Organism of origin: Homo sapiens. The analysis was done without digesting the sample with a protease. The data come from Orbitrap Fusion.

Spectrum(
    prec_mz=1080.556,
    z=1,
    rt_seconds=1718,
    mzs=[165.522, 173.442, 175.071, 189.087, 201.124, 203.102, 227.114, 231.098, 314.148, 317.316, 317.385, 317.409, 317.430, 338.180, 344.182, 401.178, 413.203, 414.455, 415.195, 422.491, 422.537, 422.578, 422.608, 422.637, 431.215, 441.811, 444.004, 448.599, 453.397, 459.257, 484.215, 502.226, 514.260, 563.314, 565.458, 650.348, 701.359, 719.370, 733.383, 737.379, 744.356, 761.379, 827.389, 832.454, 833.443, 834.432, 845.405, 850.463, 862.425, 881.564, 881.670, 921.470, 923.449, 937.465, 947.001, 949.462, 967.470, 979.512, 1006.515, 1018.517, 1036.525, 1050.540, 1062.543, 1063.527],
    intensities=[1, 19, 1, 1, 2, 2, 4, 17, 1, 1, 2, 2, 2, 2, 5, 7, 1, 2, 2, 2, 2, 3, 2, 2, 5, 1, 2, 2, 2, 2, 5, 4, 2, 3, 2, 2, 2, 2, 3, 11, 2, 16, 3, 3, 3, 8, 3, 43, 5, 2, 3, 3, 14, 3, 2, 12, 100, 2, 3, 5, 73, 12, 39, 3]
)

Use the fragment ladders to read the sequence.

The uncharged mass of the precursor at m/z 1080.556 (1+) is 1079.549 Da.

Here is the y series, read from the C-terminus and starting from water plus a proton (19.018):
y(n) 563.314: +544.296 = residues not identified by this step
y(n) 650.348: +87.034 = S
y(n) 737.379: +87.031 = S
y(n) 850.463: +113.084 = L/I
y(n) 979.512: +129.049 = E
Whole peptide (MH+) minus the last y ion: 101.04 = T

b series, read from the N-terminus, starting from a proton (1.007):
b2 231.098: +230.091 = perhaps E + T, or M + V (order unknown)
b3 344.182: +113.084 = L/I
b4 431.215: +87.033 = S
b(n) 761.379: +330.164 = residues not identified by this step
b(n) 862.425: +101.046 = T
b(n) 949.462: +87.037 = S
Delta (MH+ - H2O - last b): 113.08 = L/I

Between the cleavages of b 761.379 and y 563.314, by the precursor mass: 243.13 = perhaps D + K, or R + S (order unknown)

Together the steps give TELSS[gap 243.13]TSL, with each open stretch written as its mass. Any L could be I.

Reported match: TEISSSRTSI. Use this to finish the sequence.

- SR: calculated 243.133, observed 243.13
The peptide's calculated mass is 1079.546 Da.

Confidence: confident
Ions assigned: y5 = 563.314; y6 = 650.348; y7 = 737.379; y8 = 850.463; y9 = 979.512; b2 = 231.098; b3 = 344.182; b4 = 431.215; b7 = 761.379; b8 = 862.425; b9 = 949.462; y2-H2O = 201.124; y7-H2O = 719.370; y8-H2O = 832.454; y8-NH3 = 833.443; b7-NH3 = 744.356; b8-NH3 = 845.405; a2 = 203.102; a7 = 733.383; a8 = 834.432; a9 = 921.470; parent-H2O = 1062.543; parent-NH3 = 1063.527